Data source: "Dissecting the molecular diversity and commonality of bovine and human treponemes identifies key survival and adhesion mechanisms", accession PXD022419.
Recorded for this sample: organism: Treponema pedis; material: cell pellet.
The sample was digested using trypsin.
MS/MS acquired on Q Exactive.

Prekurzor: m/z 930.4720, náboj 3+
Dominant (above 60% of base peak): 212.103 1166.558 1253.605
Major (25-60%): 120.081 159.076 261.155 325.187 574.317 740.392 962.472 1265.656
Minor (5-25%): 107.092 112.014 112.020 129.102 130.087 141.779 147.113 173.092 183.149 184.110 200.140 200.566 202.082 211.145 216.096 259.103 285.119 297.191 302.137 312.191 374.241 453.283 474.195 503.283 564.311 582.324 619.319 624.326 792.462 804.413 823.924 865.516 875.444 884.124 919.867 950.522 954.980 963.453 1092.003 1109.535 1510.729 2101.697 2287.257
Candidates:
1) SAPNIKEPITGGSGNISGFSATEAENLK - probable
PTMs: none; Mass error: +2.2 ppm; Explained intensity: 70%; Neutral mass: 2788.394 Da; Order not fixed by the main ion series: S1-A2, P3-E7, P8-I9, T10-I16, T22-E23, N26-L27
Annotated peaks:
mz,ion
120.081,F immonium
129.102,y1-H2O
130.087,y1-NH3
147.113,y1
159.076,b2
173.092,AT internal
183.149,PI-CO internal
184.110,PN-CO internal
202.082,GGS internal
211.145,PI internal
212.103,PN internal
216.096,TGG internal
259.103,SGN internal
312.191,PIT internal
325.187,PNI internal
374.241,y3
453.283,PNIK internal
503.283,y4
574.317,y5
582.324,PNIKE internal
740.392,b7
804.413,y7
875.444,y8
950.522,b9
962.472,y9
1109.535,y10
1166.558,y11
1253.605,y12